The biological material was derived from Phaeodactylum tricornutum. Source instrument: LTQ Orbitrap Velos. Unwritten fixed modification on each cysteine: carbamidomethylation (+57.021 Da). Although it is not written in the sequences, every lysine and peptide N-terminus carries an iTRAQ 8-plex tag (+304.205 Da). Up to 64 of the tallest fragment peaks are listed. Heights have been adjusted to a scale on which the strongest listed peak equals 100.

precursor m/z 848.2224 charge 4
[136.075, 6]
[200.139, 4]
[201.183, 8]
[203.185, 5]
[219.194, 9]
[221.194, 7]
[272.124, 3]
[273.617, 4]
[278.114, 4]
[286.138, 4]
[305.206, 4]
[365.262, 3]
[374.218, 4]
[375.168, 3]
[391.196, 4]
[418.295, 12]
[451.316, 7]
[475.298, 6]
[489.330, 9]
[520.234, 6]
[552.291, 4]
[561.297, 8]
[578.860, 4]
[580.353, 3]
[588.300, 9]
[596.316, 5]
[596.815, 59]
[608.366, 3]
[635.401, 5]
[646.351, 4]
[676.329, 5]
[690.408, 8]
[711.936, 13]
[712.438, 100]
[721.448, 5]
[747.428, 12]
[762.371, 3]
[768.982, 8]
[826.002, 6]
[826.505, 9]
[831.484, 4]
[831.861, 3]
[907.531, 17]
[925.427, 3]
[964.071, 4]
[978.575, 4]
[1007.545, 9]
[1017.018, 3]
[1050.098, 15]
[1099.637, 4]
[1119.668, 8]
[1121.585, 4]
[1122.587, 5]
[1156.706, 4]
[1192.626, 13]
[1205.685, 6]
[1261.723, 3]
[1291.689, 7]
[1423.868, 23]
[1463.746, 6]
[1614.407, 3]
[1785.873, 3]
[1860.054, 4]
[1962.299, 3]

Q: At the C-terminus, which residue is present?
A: K, lysine.

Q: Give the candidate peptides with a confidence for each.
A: IASNGPYNAVGDLYNIPGLSGKEK [secure, 99%]

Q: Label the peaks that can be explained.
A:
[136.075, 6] imm. Y
[200.139, 4] n/a
[201.183, 8] n/a
[203.185, 5] n/a
[219.194, 9] n/a
[221.194, 7] n/a
[272.124, 3] internal VGD
[273.617, 4] n/a
[278.114, 4] internal YN
[286.138, 4] internal GDL
[305.206, 4] tag ion
[365.262, 3] n/a
[374.218, 4] n/a
[375.168, 3] internal PYN
[391.196, 4] internal LYN
[418.295, 12] b1
[451.316, 7] y1
[475.298, 6] y8(3+)
[489.330, 9] b2
[520.234, 6] n/a
[552.291, 4] n/a
[561.297, 8] n/a
[578.860, 4] y5(2+)
[580.353, 3] y2
[588.300, 9] n/a
[596.316, 5] n/a
[596.815, 59] n/a
[608.366, 3] n/a
[635.401, 5] y6(2+)
[646.351, 4] n/a
[676.329, 5] n/a
[690.408, 8] b4
[711.936, 13] n/a
[712.438, 100] y8(2+)
[721.448, 5] n/a
[747.428, 12] b5
[762.371, 3] n/a
[768.982, 8] y9(2+)
[826.002, 6] y10(2+)
[826.505, 9] y10(2+) isotope
[831.484, 4] n/a
[831.861, 3] n/a
[907.531, 17] y11(2+)
[925.427, 3] n/a
[964.071, 4] y12(2+)
[978.575, 4] n/a
[1007.545, 9] b7
[1017.018, 3] n/a
[1050.098, 15] y14(2+)
[1099.637, 4] y15(2+)
[1119.668, 8] n/a
[1121.585, 4] b8
[1122.587, 5] b8 isotope
[1156.706, 4] y5
[1192.626, 13] b9
[1205.685, 6] n/a
[1261.723, 3] n/a
[1291.689, 7] b10
[1423.868, 23] y8
[1463.746, 6] b12
[1614.407, 3] n/a
[1785.873, 3] n/a
[1860.054, 4] n/a
[1962.299, 3] n/a

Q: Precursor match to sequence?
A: Computed m/z 848.2262, giving -4.5 ppm error.